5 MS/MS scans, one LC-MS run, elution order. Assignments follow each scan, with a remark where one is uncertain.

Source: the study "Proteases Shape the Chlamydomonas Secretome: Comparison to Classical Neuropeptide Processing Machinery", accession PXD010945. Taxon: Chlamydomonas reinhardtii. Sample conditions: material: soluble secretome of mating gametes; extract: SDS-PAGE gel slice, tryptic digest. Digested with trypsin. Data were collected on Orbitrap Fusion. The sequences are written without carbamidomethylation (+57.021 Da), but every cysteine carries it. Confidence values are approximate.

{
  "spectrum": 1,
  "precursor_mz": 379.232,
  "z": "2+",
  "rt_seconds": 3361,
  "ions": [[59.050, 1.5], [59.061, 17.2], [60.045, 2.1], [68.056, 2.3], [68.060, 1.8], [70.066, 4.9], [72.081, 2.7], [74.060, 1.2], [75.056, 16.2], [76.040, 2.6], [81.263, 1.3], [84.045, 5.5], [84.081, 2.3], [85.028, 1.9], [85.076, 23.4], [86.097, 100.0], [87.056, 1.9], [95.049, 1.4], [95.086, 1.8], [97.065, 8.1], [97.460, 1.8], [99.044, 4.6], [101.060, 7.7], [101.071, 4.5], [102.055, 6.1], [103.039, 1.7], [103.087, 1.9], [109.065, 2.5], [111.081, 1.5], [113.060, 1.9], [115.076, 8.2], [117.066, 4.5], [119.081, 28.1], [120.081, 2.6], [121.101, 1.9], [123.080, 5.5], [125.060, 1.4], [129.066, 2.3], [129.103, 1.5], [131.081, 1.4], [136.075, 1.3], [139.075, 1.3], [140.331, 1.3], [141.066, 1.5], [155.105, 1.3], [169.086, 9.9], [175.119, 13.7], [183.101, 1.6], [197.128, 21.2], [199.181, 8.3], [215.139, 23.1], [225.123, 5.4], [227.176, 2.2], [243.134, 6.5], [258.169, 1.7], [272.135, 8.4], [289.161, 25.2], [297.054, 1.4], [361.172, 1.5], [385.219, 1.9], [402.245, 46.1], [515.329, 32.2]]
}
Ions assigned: none made
Peptide: unknown

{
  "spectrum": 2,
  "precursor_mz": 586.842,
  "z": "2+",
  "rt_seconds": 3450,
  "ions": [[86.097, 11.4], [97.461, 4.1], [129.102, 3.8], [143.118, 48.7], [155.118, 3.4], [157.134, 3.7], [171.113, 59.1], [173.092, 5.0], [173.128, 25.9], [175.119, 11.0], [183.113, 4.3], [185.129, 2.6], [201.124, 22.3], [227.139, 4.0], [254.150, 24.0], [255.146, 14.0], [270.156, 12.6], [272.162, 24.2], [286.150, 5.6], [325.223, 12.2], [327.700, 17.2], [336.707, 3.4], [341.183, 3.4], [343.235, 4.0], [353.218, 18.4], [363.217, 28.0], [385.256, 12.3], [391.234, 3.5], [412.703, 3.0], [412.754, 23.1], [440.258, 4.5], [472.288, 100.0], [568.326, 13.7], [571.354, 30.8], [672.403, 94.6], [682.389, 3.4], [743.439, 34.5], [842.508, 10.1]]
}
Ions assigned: none made
Peptide: no reliable match

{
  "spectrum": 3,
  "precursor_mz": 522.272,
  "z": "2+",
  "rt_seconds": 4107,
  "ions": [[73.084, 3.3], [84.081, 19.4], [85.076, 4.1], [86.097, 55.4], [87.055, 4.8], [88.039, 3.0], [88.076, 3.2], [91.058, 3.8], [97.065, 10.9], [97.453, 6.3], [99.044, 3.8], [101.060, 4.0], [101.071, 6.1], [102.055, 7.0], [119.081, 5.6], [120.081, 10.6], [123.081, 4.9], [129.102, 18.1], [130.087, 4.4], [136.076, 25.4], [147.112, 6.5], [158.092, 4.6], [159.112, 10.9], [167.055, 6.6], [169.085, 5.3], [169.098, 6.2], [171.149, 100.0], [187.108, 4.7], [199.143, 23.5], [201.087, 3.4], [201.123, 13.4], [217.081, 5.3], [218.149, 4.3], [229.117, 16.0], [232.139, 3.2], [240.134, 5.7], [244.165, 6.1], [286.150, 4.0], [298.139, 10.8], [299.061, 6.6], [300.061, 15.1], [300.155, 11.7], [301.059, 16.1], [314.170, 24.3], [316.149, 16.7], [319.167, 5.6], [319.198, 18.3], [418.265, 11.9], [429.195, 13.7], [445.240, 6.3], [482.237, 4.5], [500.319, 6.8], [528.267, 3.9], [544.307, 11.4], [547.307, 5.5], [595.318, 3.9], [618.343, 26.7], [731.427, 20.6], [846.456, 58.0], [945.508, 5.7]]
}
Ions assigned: none made
Peptide: unidentified

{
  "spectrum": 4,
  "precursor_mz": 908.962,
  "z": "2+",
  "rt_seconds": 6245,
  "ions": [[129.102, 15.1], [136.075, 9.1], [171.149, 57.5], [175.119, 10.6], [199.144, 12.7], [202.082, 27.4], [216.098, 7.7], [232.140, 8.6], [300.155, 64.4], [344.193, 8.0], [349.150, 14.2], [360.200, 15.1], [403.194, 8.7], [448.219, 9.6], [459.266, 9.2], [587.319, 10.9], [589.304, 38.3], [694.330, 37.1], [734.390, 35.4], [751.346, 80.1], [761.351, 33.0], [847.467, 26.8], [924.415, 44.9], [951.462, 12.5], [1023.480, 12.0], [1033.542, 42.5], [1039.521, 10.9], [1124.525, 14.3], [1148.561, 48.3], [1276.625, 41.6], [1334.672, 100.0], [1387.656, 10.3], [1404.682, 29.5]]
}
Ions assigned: none made
Peptide: not identified

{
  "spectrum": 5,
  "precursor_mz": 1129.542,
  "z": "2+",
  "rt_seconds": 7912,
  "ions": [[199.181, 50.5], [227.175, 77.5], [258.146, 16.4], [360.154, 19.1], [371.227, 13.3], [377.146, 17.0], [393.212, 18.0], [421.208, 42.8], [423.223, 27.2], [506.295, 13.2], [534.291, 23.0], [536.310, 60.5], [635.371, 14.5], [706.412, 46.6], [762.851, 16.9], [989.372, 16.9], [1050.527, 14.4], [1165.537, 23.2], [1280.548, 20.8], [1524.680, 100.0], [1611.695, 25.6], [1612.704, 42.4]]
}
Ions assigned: none made
Peptide: no confident match